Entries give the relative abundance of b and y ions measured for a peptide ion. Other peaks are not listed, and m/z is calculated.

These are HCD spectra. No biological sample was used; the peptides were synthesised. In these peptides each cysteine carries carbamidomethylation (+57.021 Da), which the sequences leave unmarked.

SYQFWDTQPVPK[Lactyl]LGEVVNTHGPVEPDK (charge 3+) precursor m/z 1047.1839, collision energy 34
BEGIN PEAKS
- 147.113 16 y1
- 251.103 47 b2
- 262.140 18 y2
- 359.193 100 y3
- 379.161 79 b3
- 488.235 13 y4
- 526.230 26 b4
- 684.356 20 y6
- 712.309 11 b5
- 741.378 53 y7
- 827.336 4 b6
- 878.437 20 y8
- 895.968 4 y16(2+)
- 944.494 61 y17(2+)
- 979.484 10 y9
- 1042.555 9 y19(2+)
- 1056.442 5 b8
- 1093.527 25 y10
- 1192.596 25 y11
- 1291.664 14 y12
- 1420.707 8 y13
- 1477.728 41 y14
- 1590.812 24 y15
- 1887.981 27 y17
END PEAKS

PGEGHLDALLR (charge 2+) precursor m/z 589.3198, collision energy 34
BEGIN PEAKS
- 155.081 28 b2
- 175.119 63 y1
- 284.124 22 b3
- 288.203 11 y2
- 341.146 14 b4
- 389.180 4 b8(2+)
- 401.287 9 y3
- 419.251 45 y7(2+)
- 445.722 1 b9(2+)
- 447.761 28 y8(2+)
- 472.324 57 y4
- 478.204 32 b5
- 512.283 14 y9(2+)
- 540.793 69 y10(2+)
- 587.351 65 y5
- 591.289 13 b6
- 700.435 100 y6
- 706.315 17 b7
- 777.353 9 b8
- 837.494 40 y7
- 890.437 17 b9
- 894.516 57 y8
- 1003.521 7 b10
- 1023.558 18 y9
- 1080.580 50 y10
END PEAKS

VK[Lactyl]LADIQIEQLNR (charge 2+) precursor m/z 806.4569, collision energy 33
BEGIN PEAKS
- 175.119 14 y1
- 289.162 6 y2
- 300.192 74 b2
- 402.246 4 y3
- 413.276 22 b3
- 484.313 4 b4
- 530.305 15 y4
- 599.340 9 b5
- 659.347 18 y5
- 712.424 3 b6
- 772.431 21 y6
- 900.490 36 y7
- 1013.574 33 y8
- 1128.601 43 y9
- 1199.638 74 y10
- 1312.722 100 y11
- 1512.838 2 y12
END PEAKS

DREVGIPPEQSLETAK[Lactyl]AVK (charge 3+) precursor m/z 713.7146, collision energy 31
BEGIN PEAKS
- 147.113 14 y1
- 246.181 5 y2
- 250.627 1 b4(2+)
- 272.135 2 b2
- 279.138 1 b5(2+)
- 317.218 8 y3
- 335.680 1 b6(2+)
- 384.206 7 b7(2+)
- 401.178 2 b3
- 466.277 1 y8(2+)
- 497.254 1 b9(2+)
- 500.246 1 b4
- 517.334 5 y4
- 557.268 13 b5
- 588.372 4 y5
- 604.799 2 b11(2+)
- 670.352 100 b6
- 686.870 1 y12(2+)
- 689.419 14 y6
- 735.396 54 y13(2+)
- 767.405 4 b7
- 811.905 2 b15(2+)
- 818.462 15 y7
- 911.963 1 b16(2+)
- 931.546 8 y8
- 947.481 1 b17(2+)
- 993.500 14 b9
- 1018.578 16 y9
- 1146.636 3 y10
- 1208.591 2 b11
- 1275.679 3 y11
- 1321.675 1 b12
- 1372.732 3 y12
- 1450.717 1 b13
- 1469.785 1 y13
- 1551.765 1 b14
- 1738.958 1 y16
END PEAKS

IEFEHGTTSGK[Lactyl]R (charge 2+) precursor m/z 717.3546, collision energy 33
BEGIN PEAKS
- 175.119 28 y1
- 243.134 36 b2
- 390.202 11 b3
- 458.236 69 y8(2+)
- 519.289 10 y4
- 522.757 10 y9(2+)
- 596.291 22 y10(2+)
- 620.336 14 y5
- 656.304 13 b5
- 660.813 18 y11(2+)
- 721.384 18 y6
- 778.405 100 y7
- 915.464 34 y8
- 1044.507 15 y9
- 1191.575 18 y10
END PEAKS

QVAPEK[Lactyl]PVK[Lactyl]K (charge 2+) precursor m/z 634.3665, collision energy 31
BEGIN PEAKS
- 147.113 16 y1
- 228.134 50 b2
- 299.171 30 b3
- 347.229 20 y2
- 372.237 2 y5(2+)
- 396.224 1 b4
- 436.758 1 y6(2+)
- 446.297 3 y3
- 485.284 100 y7(2+)
- 520.803 19 y8(2+)
- 525.267 4 b5
- 543.350 75 y4
- 725.383 2 b6
- 743.466 23 y5
- 872.509 12 y6
- 921.504 1 b8
- 969.562 73 y7
- 1040.599 57 y8
- 1121.620 1 b9
- 1139.667 1 y9
END PEAKS

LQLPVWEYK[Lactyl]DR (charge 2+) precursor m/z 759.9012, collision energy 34
BEGIN PEAKS
- 175.119 12 y1
- 242.150 71 b2
- 290.146 2 y2
- 355.234 7 b3
- 484.727 1 y6(2+)
- 490.262 3 y3
- 582.788 7 y8(2+)
- 639.330 3 y9(2+)
- 653.325 13 y4
- 782.368 12 y5
- 968.447 32 y6
- 1067.516 10 y7
- 1164.568 100 y8
- 1277.652 24 y9
- 1405.711 1 y10
END PEAKS